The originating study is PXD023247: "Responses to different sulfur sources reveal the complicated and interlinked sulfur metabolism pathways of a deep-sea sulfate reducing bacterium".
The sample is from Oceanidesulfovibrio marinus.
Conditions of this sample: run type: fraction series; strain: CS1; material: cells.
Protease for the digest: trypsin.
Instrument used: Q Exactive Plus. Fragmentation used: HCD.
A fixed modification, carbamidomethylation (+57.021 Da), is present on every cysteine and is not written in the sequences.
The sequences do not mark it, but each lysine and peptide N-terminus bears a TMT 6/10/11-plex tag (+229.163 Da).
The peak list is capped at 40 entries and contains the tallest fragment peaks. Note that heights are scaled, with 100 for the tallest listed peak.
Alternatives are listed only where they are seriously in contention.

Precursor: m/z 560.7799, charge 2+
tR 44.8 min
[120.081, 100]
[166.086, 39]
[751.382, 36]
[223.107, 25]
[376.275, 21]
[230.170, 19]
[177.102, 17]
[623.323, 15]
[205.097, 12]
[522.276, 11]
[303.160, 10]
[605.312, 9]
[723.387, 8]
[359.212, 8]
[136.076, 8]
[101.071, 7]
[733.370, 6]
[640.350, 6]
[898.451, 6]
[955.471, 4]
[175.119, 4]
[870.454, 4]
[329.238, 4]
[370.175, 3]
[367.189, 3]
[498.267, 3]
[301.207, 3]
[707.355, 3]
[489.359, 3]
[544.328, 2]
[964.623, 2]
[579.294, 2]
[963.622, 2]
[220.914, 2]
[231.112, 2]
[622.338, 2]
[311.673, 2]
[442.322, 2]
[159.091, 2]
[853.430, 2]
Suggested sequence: EYTQFGF
ID confidence: 99%
PTMs: only the fixed ones
Calculated monoisotopic mass: 1119.5440 Da
Mass error: +1.1 ppm
Explained intensity: 76%
Cleavages seen: 6 of 6
From protein: Histone deacetylase (DQK91_07335, A0A6P1ZJ03)
Measured neutral mass: 1119.545 Da
Annotated peaks: 120.081 (imm. F), 166.086 (y1), 751.382 (b4), 223.107 (y2), 230.170 (tag ion), 623.323 (b3), 205.097 (y2-H2O), 522.276 (b2), 605.312 (b3-H2O), 723.387 (a4), 359.212 (b1), 136.076 (imm. Y), 101.071 (imm. Q), 733.370 (b4-H2O), 898.451 (b5), 955.471 (b6), 870.454 (a5), 370.175 (y3)